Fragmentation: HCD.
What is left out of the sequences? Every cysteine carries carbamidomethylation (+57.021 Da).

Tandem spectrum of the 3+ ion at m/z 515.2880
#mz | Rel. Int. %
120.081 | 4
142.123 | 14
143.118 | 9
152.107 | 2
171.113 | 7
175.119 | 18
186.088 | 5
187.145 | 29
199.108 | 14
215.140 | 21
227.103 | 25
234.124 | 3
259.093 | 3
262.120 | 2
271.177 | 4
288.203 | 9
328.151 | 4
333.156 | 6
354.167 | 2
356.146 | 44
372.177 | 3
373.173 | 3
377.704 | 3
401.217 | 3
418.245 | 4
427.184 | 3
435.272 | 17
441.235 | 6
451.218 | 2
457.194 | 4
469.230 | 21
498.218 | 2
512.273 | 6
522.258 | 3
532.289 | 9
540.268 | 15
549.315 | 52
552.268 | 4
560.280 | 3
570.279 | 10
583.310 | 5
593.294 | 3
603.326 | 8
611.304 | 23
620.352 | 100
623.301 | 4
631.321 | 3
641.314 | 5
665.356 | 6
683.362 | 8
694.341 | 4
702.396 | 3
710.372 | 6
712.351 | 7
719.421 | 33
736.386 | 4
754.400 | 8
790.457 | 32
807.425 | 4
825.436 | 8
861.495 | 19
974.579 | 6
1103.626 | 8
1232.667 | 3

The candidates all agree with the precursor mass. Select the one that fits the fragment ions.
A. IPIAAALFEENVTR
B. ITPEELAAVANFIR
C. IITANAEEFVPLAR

B
Ion matches (b and y): 1 for A, 18 for B and 1 for C.

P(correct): 0.99
Explained peaks: immonium F = 120.081; int. AV-CO = 143.118; int. AV = 171.113; y1 = 175.119; int. AN = 186.088; a2 = 187.145; int. TP = 199.108; b2 = 215.140; int. PE = 227.103; int. NF-CO = 234.124; int. EE = 259.093; int. NF = 262.120; y2-NH3 = 271.177; y2 = 288.203; int. TPE = 328.151; int. ANF = 333.156; int. EEL-H2O = 354.167; int. PEE = 356.146; int. EEL = 372.177; y3-NH3 = 418.245; y3 = 435.272; b4 = 441.235; int. TPEE = 457.194; int. PEEL = 469.230; y4-NH3 = 532.289; int. PEELA = 540.268; y4 = 549.315; b5-H2O = 552.268; b5 = 570.279; y5-NH3 = 603.326; int. PEELAA = 611.304; y5 = 620.352; y12^2+ = 665.356; b6 = 683.362; y6-NH3 = 702.396; y6 = 719.421; b7-H2O = 736.386; b7 = 754.400; y7 = 790.457; b8-H2O = 807.425; b8 = 825.436; y8 = 861.495; y9 = 974.579; y10 = 1103.626; y11 = 1232.667